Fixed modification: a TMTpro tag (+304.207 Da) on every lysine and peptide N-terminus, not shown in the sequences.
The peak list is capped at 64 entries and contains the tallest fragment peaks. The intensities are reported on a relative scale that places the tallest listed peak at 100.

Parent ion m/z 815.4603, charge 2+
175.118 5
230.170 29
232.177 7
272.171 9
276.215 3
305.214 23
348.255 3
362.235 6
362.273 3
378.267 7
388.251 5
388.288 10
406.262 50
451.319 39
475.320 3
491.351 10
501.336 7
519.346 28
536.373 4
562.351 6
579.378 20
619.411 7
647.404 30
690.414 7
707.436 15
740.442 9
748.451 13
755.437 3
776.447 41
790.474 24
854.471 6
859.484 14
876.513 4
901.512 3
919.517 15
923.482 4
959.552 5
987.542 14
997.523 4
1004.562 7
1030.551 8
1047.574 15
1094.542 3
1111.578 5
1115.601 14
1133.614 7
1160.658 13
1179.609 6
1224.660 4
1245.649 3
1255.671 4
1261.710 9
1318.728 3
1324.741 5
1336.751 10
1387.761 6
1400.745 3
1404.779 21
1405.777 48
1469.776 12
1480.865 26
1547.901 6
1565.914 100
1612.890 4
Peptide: TIQEM(+15.99)QQK
Chance of being right: 0.99
Runners-up: -
Modified residues: oxidation on M5 | Elemental formula: C57[13C]14H122N14[15N]4O22S | Matched intensity: 53% | Bond coverage: 7 of 7 | From protein: Alpha-actinin-4 (Actn4, P57780) | Protein positions: 325-332 | Species: Mus musculus
Fragment matches:
y1 451.319
y2 579.378
y3 707.436
y4 854.471
y6 1111.578
y7 1224.660
b1 406.262
b2 519.346
b3 647.404
b4 776.447
b5 923.482
b7 1179.609
y2-NH3 562.351
y3-NH3 690.414
y4-CH4SO 790.474
y5-CH4SO 919.517
y6-CH4SO 1047.574
y6-NH3 1094.542
y7-CH4SO 1160.658
b2-H2O 501.336
b5-CH4SO 859.484
b6-CH4SO 987.542
b7-CH4SO 1115.601
a1 378.267
a2 491.351
a3 619.411
a4 748.451
tag ion 305.214

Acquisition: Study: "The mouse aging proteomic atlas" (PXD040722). The origin of the sample is Mus musculus. Conditions of this sample: strain: C57BL/6J; genotype: wild type; mixed in run: ages 6, 15, 24 and 30 months. Protease for the digest: trypsin. Instrument for these spectra: Orbitrap Fusion Lumos.